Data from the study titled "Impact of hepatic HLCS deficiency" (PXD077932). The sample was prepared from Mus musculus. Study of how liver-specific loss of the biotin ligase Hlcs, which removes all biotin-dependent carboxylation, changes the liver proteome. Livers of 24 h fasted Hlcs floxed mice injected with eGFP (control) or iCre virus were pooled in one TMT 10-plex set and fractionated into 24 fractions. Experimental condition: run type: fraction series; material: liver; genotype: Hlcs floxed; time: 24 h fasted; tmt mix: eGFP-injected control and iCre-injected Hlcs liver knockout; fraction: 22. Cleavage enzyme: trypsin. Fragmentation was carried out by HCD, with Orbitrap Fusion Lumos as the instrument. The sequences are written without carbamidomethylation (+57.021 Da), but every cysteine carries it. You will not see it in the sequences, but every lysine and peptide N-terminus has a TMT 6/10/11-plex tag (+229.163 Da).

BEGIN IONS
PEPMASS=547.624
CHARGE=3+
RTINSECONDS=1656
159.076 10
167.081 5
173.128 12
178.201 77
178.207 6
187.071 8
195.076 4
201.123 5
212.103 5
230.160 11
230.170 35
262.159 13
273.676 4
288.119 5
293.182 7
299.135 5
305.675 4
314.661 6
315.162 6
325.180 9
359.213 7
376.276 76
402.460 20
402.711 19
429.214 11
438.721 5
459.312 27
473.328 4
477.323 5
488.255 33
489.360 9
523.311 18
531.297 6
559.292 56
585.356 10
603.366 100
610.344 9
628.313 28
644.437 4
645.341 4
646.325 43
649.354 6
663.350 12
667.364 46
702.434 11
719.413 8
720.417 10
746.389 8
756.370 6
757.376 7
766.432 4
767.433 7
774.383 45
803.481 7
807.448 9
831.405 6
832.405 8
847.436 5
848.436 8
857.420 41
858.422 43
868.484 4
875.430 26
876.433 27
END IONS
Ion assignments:
ion	m/z
int. AS	159.08
int. TV-CO	173.13
int. TV	201.12
y2-CH4SO++	230.16
cleaved tag	230.17
y2++	262.16
y3-CH4SO++	273.68
int. EAS	288.12
y3++	305.68
y4-H2O++	325.18
b1	359.21
y1	376.28
y2-CH4SO	459.31
b2	488.26
y2	523.31
a3	531.30
b3	559.29
y4-CH4SO	603.37
y3	610.34
b4-H2O	628.31
b4	646.33
y4-H2O	649.35
y4	667.36
y5-CH4SO	702.43
a5	746.39
b5-H2O	756.37
y5	766.43
b5	774.38
y6-CH4SO	803.48
a6	847.44
b6-H2O	857.42
b6-H2O iso1	858.42
b6	875.43
b6 iso1	876.43
Peptide candidates:
1) EEASQTVGSM[Oxidation]K	very high, 99%
Modifications: oxidation on M10
Elemental formula: C62[13C]8H119N15[15N]2O25S
Share of listed intensity explained: 72%
Bond coverage: 10 of 10
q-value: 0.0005
Taxon: Mus musculus